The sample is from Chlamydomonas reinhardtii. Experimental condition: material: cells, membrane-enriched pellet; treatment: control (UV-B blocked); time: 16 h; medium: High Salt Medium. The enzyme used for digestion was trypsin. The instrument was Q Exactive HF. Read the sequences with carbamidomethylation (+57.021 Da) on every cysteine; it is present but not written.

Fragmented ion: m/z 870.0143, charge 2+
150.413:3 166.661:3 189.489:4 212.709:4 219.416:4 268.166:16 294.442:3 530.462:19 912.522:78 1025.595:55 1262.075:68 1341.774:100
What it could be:
* ITALPAFLPTLANLQR (prob. 0.60)
Annotated peaks:
150.413 3 n/a
166.661 3 n/a
189.489 4 n/a
212.709 4 n/a
219.416 4 n/a
268.166 16 b3-H2O+
294.442 3 n/a
530.462 19 n/a
912.522 78 y8+
1025.595 55 b10+
1262.075 68 n/a
1341.774 100 n/a